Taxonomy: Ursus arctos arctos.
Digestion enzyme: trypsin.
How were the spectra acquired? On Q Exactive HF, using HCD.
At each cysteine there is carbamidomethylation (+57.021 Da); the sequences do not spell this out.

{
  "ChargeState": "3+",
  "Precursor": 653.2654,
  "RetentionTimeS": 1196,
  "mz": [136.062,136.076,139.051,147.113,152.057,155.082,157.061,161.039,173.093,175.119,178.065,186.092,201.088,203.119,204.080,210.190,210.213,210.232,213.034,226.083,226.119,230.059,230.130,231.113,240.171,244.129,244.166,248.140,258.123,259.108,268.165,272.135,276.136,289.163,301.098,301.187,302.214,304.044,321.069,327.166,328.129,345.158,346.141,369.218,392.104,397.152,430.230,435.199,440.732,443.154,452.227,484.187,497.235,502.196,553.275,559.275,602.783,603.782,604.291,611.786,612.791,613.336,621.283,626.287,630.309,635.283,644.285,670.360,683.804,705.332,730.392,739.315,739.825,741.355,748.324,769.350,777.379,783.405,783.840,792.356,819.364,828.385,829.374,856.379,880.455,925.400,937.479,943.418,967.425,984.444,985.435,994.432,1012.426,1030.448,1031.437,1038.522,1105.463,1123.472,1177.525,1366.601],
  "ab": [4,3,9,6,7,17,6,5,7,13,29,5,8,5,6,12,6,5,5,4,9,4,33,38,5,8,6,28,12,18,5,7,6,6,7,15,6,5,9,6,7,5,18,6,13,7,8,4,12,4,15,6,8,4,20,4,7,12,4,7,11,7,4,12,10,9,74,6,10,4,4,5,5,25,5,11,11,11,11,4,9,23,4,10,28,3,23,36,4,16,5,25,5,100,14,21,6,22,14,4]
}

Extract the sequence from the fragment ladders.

The 3+ precursor at m/z 653.2654 corresponds to a neutral mass of 1956.774 Da.

y ladder, read from the C-terminal end, beginning with water plus a proton (19.018):
y1 147.113: +128.095 = K
y2 244.166: +97.053 = P
y3 301.187: +57.021 = G
y4 430.230: +129.043 = E
y5 559.275: +129.045 = E
y6 630.309: +71.034 = A
y7 777.379: +147.070 = F
y9 994.432: +217.053 = a gap that could be C(+57.02) + G
y10 1123.472: +129.040 = E
y12 1366.601: +243.129 = a gap that could be D + K, or R + S
End of the y ladder to MH+: 591.18 = an unresolved gap

Here is the b series, read from the N-terminus and starting from a proton (1.007):
b2 321.069: +320.062 = perhaps C(+57.02) + C(+57.02)
b3 392.104: +71.035 = A

Joining the ladders at b 392.104 and y 1366.601: 200.08 = a gap that could be A + E

Together the steps give [gap 320.062]A[gap 200.08][gap 243.129]E[gap 217.053]FAEEGPK, with each open stretch written as its mass.

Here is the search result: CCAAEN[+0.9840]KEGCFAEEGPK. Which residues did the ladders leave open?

- C[+57.0215]C[+57.0215]: calculated 320.061, observed 320.062
- AE: calculated 200.080, observed 200.08
- N[+0.9840]K: calculated 243.122, observed 243.129
- GC[+57.0215]: calculated 217.052, observed 217.053
Its calculated mass is 1956.765 Da, and the precursor gives 1956.774.

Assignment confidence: very high
Fragment matches: y1 = 147.113, y2 = 244.166, y3 = 301.187, b2 = 321.069, b3 = 392.104, y4 = 430.230, y5 = 559.275, y11^2+ = 626.287, y6 = 630.309, y12^2+ = 683.804, y13-H2O^2+ = 739.315, y13^2+ = 748.324, y7 = 777.379, y14^2+ = 783.840, y15^2+ = 819.364, y9 = 994.432, y10-H2O = 1105.463, y10 = 1123.472, y12 = 1366.601